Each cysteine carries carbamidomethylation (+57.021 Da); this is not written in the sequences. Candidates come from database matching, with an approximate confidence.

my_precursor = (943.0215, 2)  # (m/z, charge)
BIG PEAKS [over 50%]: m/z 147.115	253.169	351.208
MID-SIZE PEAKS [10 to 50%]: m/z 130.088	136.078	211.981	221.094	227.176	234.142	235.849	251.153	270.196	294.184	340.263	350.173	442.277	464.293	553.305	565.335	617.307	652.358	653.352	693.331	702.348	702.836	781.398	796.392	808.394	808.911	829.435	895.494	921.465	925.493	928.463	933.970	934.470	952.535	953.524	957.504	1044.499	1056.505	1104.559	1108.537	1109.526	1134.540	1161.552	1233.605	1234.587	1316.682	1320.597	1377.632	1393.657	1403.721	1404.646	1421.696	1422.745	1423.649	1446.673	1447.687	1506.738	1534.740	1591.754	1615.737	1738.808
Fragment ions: 147.115 [y1], 234.142 [y2], 1446.673 [y13], 227.176 [b2], 340.263 [b3], 130.088 [y1-NH3], 953.524 [y9-H2O], 1447.687 [y13 M+1]
Sequence: LLLVMTDQTSHLALDSK [0.90]
Modifications: none
Precursor error: +13.7 ppm
Intensity explained: 11%
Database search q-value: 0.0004
Protein's organism: Homo sapiens
Neutral mass: 1884.028 Da

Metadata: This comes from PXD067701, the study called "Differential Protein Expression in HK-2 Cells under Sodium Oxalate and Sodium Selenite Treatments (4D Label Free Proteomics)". organism=Homo sapiens. Conditions of this sample: strain: HK-2; material: cells. Digest: trypsin. Instrument: Q Exactive (fragmentation by HCD).